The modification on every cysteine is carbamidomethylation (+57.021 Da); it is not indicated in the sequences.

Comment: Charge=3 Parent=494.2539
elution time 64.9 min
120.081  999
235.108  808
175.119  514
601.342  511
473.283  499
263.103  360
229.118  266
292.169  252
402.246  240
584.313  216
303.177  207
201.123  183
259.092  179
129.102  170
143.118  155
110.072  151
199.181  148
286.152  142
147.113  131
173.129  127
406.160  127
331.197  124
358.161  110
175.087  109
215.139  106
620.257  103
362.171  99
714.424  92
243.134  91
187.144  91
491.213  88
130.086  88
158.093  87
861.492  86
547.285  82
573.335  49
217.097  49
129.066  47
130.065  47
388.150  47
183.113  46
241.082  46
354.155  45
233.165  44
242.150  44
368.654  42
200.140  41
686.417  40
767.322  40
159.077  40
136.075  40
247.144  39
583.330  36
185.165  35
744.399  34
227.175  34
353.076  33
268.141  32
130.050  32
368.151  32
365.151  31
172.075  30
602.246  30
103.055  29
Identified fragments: 120.081 F immonium, 158.093 y1-NH3, 175.119 y1, 201.123 internal VE-CO, 229.118 internal VE, 235.108 a2, 241.082 internal EE-H2O, 242.150 internal IQ, 247.144 internal FV, 259.092 internal EE, 263.103 b2, 286.152 y2-NH3, 303.177 y2, 358.161 internal VEE, 362.171 b3, 388.150 internal EEF-H2O, 402.246 y3, 406.160 internal EEF, 473.283 y4, 491.213 b4, 584.313 y5-NH3, 601.342 y5, 602.246 b5-H2O, 620.257 b5, 714.424 y6, 767.322 b6, 861.492 y7
Interpretation: DFVEEFIQAVQR
Match probability: 0.99
Molecular formula: C67H101N17O21 | Monoisotopic mass: 1479.7358 Da | Mass error: +2.7 ppm | Matched intensity: 69% | Cleavages seen: 10 of 11 | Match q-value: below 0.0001 | From protein: NAD-dependent malic enzyme (maeA, B6EK11) | Residues: 222-233 | Organism: Aliivibrio salmonicida | Order not shown by the fragments: D1-F2

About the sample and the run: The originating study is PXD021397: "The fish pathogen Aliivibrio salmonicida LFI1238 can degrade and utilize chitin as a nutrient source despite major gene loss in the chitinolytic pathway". Biological source: Aliivibrio salmonicida LFI1238. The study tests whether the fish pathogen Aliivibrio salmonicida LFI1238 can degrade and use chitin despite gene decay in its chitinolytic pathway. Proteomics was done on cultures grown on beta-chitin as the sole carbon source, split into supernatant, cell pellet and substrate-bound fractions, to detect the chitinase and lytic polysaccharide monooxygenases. Cultures in minimal medium with 1% beta-chitin harvested at mid-exponential phase; supernatant, pellet and chitin-bound fractions; BugBuster lysis, TCA precipitation, short SDS-gel cleanup, in-gel trypsin digestion, C18 ZipTip; label-free LC-MS/MS on Q Exactive. The sample: strain: LFI1238; medium: minimal medium with 1% beta-chitin as sole carbon source; time: mid-exponential phase. The peptides come from proteins digested with trypsin. Precursors were fragmented using HCD; instrument: Q Exactive.